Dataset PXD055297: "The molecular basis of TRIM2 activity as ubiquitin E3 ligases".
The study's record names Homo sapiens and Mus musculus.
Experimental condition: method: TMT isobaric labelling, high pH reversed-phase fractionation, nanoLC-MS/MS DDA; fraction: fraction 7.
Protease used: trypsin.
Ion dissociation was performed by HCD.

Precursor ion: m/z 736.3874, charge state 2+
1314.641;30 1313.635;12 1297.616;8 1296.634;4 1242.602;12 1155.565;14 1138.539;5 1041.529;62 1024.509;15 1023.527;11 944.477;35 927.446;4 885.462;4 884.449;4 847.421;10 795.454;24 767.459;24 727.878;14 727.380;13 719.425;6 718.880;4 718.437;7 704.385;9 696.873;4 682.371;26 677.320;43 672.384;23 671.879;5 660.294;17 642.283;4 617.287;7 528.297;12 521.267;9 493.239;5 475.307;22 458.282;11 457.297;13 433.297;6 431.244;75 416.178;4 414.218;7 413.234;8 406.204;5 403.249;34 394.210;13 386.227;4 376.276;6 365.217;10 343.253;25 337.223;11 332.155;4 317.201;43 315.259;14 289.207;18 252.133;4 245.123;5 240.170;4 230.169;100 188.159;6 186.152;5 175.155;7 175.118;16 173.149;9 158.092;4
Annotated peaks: 158.09 is y1-NH3 | 175.12 is y1 | 230.17 is whole tag | 245.12 is y2-NH3 | 252.13 is PPG internal | 289.21 is a1 | 317.20 is b1 | 332.16 is y3-NH3 | 365.22 is PPGI internal | 403.25 is a2 | 406.20 is y4 | 413.23 is b2-H2O | 414.22 is b2-NH3 | 416.18 is PSSGS internal | 431.24 is b2 | 493.24 is y5 | 521.27 is y11^2 | 528.30 is b3 | 660.29 is y7-NH3 | 677.32 is y7 | 682.37 is b5 | 727.38 is precursor-H2O^2 | 727.88 is precursor-NH3^2 | 767.46 is a6 | 795.45 is b6 | 847.42 is y9 | 927.45 is y10-NH3 | 944.48 is y10 | 1023.53 is y11-H2O | 1024.51 is y11-NH3 | 1041.53 is y11 | 1138.54 is y12-NH3 | 1155.57 is y12
Best hit: [TMT6plex]-SNPPGIPSSGSSR, 0.99
PTMs: a TMT 6/10/11-plex tag on the N-terminus
Precursor error: -1.8 ppm
Share of listed intensity explained: 69%
Cleavages seen: 9 of 12
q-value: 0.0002
From protein: Zinc finger C2HC domain-containing protein 1A (Zc2hc1a, Q8BJH1)
Residues: 176-188
Order not fixed by the main ion series: P7-S8, G10-S12